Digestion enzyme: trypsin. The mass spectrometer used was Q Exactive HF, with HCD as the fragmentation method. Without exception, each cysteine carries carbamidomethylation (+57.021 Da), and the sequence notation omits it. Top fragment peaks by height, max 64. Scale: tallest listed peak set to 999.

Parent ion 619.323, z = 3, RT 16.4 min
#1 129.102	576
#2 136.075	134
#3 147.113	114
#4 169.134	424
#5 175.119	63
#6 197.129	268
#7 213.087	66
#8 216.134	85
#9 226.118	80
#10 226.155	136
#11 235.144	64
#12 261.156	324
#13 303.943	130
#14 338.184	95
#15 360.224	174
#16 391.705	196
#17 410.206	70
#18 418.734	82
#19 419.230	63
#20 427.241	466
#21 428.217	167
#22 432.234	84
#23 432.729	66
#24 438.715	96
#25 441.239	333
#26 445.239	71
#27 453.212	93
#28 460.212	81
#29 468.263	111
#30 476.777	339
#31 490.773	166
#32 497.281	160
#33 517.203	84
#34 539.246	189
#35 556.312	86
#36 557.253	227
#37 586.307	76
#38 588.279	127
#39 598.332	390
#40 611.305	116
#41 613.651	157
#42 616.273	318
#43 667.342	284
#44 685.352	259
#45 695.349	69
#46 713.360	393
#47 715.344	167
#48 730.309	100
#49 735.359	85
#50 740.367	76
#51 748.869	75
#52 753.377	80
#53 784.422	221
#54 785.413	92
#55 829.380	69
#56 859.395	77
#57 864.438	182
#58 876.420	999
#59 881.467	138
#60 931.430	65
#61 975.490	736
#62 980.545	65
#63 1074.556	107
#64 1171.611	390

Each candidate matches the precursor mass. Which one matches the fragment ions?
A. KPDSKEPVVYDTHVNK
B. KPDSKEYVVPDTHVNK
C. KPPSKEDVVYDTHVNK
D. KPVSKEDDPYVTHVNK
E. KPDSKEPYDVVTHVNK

It is A, KPDSKEPVVYDTHVNK. How many b and y ions match? 23 for A, 14 for B, 18 for C, 9 for D and 15 for E.

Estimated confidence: 0.99
Explained peaks:
129.102,y1-H2O
136.075,Y immonium
147.113,y1
169.134,int PV-CO
197.129,int PV
213.087,int PD
216.134,int SK
226.155,b2
261.156,y2
338.184,int THV
360.224,y3
391.705,b7++
410.206,b4-H2O
428.217,b4
432.234,b8-H2O++
432.729,b8-NH3++
438.715,y7++
441.239,b8++
453.212,int DTHV
490.773,b9++
497.281,y4
517.203,int YDTH
556.312,b5
557.253,int PDSKE
586.307,y10++
598.332,y5
613.651,parent-NH3+++
667.342,b6-H2O
685.352,b6
695.349,y6-H2O
713.360,y6
740.367,b13-NH3++
748.869,b13++
859.395,y7-NH3
864.438,y15++
876.420,y7
881.467,b8
975.490,y8
980.545,b9
1074.556,y9
1171.611,y10